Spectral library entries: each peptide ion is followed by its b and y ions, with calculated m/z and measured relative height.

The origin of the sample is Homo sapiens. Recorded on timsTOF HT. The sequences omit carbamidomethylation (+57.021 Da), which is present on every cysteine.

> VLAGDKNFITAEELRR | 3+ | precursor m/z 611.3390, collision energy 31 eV
213.160: 0.20 "b2"
284.197: 0.31 "b3"
437.741: 0.35 "y7^2"
688.886: 0.56 "y11^2"
746.399: 0.28 "y12^2"
774.910: 0.41 "y13^2"
810.429: 0.70 "y14^2"
866.971: 1.00 "y15^2"
874.474: 0.18 "y7"
987.558: 0.20 "y8"

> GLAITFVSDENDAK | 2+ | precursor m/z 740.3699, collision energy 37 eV
576.262: 0.48 "y5"
691.289: 0.45 "y6"
702.419: 0.57 "b7"
778.321: 0.49 "y7"
877.390: 0.37 "y8"
1024.458: 1.00 "y9"
1125.506: 0.46 "y10"

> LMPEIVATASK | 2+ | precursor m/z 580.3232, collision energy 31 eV
342.185: 0.62 "b3"
477.267: 0.48 "y5"
683.380: 0.59 "b6"
689.419: 0.72 "y7"
818.462: 1.00 "y8"
915.515: 0.34 "y9"

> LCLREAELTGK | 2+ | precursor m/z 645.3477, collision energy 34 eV
204.134: 0.41 "y2"
305.182: 0.55 "y3"
418.266: 0.46 "y4"
743.387: 0.52 "b6"
872.429: 0.57 "b7"
985.514: 1.00 "b8"
1086.561: 0.42 "b9"
1143.583: 0.65 "b10"
1176.604: 0.36 "y10"

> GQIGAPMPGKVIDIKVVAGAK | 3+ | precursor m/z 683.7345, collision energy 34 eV
299.171: 0.18 "b3"
346.208: 0.25 "y4"
427.230: 0.29 "b5"
445.277: 0.35 "y5"
544.345: 0.36 "y6"
620.903: 0.48 "y12^2"
655.323: 0.31 "b7"
672.440: 0.20 "y7"
697.940: 0.34 "y14^2"
785.524: 0.14 "y8"
811.987: 0.46 "y16^2"
847.505: 1.00 "y17^2"
876.016: 0.20 "y18^2"
900.551: 0.29 "y9"
932.558: 0.45 "y19^2"
1013.635: 0.45 "y10"
1112.704: 0.46 "y11"
1264.672: 0.35 "b13"
1377.756: 0.31 "b14"
1394.873: 0.26 "y14"

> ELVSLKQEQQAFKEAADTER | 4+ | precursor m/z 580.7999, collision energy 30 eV
520.236: 0.36 "y4"
591.273: 0.31 "y5"
633.310: 0.44 "y11^2"
662.310: 0.32 "y6"
761.860: 0.74 "y13^2"
791.353: 0.41 "y7"
825.890: 1.00 "y14^2"
946.479: 0.16 "y16^2"
1137.553: 0.18 "y10"

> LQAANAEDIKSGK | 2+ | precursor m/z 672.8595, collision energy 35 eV
242.150: 0.92 "b2"
313.187: 0.50 "b3"
419.261: 0.42 "y4"
532.345: 0.50 "y5"
647.372: 0.60 "y6"
698.347: 0.64 "b7"
776.415: 0.45 "y7"
813.374: 0.53 "b8"
847.452: 0.62 "y8"
961.495: 0.26 "y9"
1032.532: 0.71 "y10"
1103.569: 1.00 "y11"
1141.585: 0.92 "b11"

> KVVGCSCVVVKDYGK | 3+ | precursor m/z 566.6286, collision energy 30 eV
367.198: 0.82 "y3"
396.181: 0.40 "b7^2"
482.225: 0.36 "y4"
544.783: 1.00 "b10^2"
577.797: 0.60 "y10^2"
610.320: 0.42 "y5"
657.813: 0.92 "y11^2"
686.323: 0.63 "y12^2"
709.388: 0.32 "y6"
735.858: 0.47 "y13^2"
785.392: 0.90 "y14^2"
791.354: 0.37 "b7"
808.456: 0.29 "y7"
890.422: 0.23 "b8"
907.525: 0.39 "y8"
1067.555: 0.17 "y9"

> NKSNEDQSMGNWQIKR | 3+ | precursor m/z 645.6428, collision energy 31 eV
243.145: 0.33 "b2"
330.177: 0.30 "b3"
416.298: 0.68 "y3"
422.743: 0.54 "y6^2"
444.220: 0.42 "b4"
544.357: 0.42 "y4"
681.833: 0.75 "y11^2"
688.290: 0.35 "b6"
730.436: 0.25 "y5"
746.354: 1.00 "y12^2"
803.376: 0.62 "y13^2"
846.892: 0.65 "y14^2"
901.500: 0.29 "y7"
903.380: 0.24 "b8"
910.939: 0.41 "y15^2"
1032.541: 0.20 "y8"
1034.421: 0.46 "b9"
1091.442: 0.21 "b10"
1119.573: 0.37 "y9"
1205.485: 0.14 "b11"